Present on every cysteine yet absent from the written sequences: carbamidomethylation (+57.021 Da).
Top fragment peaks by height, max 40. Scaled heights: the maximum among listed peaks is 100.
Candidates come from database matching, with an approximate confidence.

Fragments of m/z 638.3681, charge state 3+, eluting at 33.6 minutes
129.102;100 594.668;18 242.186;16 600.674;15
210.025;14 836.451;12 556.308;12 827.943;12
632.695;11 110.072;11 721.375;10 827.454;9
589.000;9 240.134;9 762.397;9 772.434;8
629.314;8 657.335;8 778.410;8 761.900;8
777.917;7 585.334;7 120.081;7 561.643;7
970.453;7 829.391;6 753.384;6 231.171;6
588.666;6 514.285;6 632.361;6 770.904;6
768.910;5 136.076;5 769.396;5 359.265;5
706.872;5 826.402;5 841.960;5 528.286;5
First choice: LKQKEQHYEEKIKVL
Reliability: 0.99
Not ruled out: none
Chemical formula: C87H145N23O25 | Calculated mass: 1912.0782 Da | Protein's organism: Homo sapiens | Residues whose order the peaks leave open: K4-Y8, V14-L15
Ions assigned:
- b2, 242.186
- y14^3, 600.674
- y13^2, 836.451
- y13-17^2, 827.943
- parent-17^3, 632.695
- immonium H, 110.072
- b11^2, 721.375
- y13-18^2, 827.454
- y12^2, 772.434
- b10^2, 657.335
- b12^2, 777.917
- y2, 231.171
- parent-18^3, 632.361
- b12-18^2, 768.910
- immonium Y, 136.076
- b12-17^2, 769.396
- y3, 359.265
- b13^2, 841.960
- b8^2, 528.286

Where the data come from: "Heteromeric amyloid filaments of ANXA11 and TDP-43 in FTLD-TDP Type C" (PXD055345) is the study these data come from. Sample source (organism): Homo sapiens. Enzymatic digestion was performed using chymotrypsin. The spectra come from Q Exactive Plus, and fragmentation was by HCD.